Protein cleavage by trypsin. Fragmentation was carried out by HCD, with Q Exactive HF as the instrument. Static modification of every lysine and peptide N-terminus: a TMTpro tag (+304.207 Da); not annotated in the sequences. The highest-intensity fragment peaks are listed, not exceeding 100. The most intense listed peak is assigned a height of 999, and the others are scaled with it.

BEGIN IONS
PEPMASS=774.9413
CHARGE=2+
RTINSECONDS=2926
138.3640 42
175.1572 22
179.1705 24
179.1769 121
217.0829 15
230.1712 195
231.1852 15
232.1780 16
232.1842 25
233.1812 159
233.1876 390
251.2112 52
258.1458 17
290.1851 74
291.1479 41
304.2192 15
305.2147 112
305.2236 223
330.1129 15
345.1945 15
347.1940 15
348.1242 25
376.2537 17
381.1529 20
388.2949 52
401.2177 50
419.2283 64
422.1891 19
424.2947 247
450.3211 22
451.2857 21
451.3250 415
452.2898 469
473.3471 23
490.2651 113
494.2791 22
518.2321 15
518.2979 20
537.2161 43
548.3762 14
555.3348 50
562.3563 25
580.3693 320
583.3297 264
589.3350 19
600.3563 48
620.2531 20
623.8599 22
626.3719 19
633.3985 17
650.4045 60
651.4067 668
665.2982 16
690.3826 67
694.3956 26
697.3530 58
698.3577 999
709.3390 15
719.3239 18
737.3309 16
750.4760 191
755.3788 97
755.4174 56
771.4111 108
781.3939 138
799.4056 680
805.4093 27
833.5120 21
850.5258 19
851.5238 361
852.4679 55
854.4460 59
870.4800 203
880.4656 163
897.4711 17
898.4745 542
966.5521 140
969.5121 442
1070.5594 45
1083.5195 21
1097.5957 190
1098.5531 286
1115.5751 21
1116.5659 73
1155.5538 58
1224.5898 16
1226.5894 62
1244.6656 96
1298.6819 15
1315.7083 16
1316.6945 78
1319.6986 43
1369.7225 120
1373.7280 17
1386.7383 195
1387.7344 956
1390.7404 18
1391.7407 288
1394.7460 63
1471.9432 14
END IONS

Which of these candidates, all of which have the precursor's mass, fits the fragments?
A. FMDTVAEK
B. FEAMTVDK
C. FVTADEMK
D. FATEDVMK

The answer is A.

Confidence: confident, 99%
What each peak is: 451.33 y1 | 580.37 y2 | 651.41 y3 | 750.48 y4 | 851.52 y5 | 966.55 y6 | 1097.60 y7 | 452.29 b1 | 583.33 b2 | 698.36 b3 | 799.41 b4 | 898.47 b5 | 969.51 b6 | 1098.55 b7 | 562.36 y2-H2O | 633.40 y3-H2O | 833.51 y5-H2O | 781.39 b4-H2O | 880.47 b5-H2O | 424.29 a1 | 555.33 a2 | 771.41 a4 | 870.48 a5 | 1070.56 a7 | 217.08 internal-DT | 330.11 internal-MDT-H2O | 348.12 internal-MDT